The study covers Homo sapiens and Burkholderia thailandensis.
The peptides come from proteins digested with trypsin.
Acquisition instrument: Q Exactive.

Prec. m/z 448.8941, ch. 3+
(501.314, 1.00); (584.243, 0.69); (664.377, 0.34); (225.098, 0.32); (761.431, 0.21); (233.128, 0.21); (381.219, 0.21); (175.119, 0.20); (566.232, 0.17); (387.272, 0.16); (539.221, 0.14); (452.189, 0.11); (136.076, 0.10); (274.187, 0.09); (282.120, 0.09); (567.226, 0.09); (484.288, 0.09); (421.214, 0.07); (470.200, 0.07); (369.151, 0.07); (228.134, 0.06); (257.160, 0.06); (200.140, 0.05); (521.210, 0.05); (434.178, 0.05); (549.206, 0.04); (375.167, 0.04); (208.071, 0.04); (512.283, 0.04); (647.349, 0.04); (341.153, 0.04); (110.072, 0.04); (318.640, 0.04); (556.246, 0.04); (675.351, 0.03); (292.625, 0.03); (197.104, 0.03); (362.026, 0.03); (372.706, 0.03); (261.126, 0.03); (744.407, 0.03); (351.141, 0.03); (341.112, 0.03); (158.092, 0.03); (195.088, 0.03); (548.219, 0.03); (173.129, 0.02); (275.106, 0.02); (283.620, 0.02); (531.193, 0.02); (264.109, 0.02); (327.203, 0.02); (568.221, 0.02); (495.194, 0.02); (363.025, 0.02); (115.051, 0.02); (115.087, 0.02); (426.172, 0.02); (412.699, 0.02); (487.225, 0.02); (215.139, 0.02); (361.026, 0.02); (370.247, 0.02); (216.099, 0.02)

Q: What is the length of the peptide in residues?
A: Residue count: 12.

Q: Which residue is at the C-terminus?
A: Arginine [R].

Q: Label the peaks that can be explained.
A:
| m/z | ion |
|---|---|
| 175.12 | y(1) |
| 274.19 | y(2) |
| 387.27 | y(3) |
| 501.31 | y(4) |
| 664.38 | y(5) |
| 761.43 | y(6) |
| 381.22 | y(6)++ |
| 225.10 | b(2) |
| 282.12 | b(3) |
| 369.15 | b(4) |
| 470.20 | b(5) |
| 584.24 | b(6) |
| 292.63 | b(6)++ |
| 341.15 | b(7)++ |
| 158.09 | y(1)-NH3 |
| 257.16 | y(2)-NH3 |
| 370.25 | y(3)-NH3 |
| 484.29 | y(4)-NH3 |
| 647.35 | y(5)-NH3 |
| 744.41 | y(6)-NH3 |
| 372.71 | y(6)-NH3++ |
| 264.11 | b(3)-H2O |
| 351.14 | b(4)-H2O |
| 452.19 | b(5)-H2O |
| 566.23 | b(6)-H2O |
| 283.62 | b(6)-H2O++ |
| 197.10 | a(2) |
| 556.25 | a(6) |
| 195.09 | internal HG |
| 200.14 | internal NL-CO |
| 216.10 | internal TN |
| 228.13 | internal NL |
| 233.13 | internal PY-CO |
| 261.13 | internal PY |
| 327.20 | internal NLV |
| 375.17 | internal NPY |
| 110.07 | immonium H |
| 136.08 | immonium Y |

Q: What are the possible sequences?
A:
#1 SHGSTNPYNLVR - very high

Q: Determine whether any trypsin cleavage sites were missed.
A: Missed sites: 0.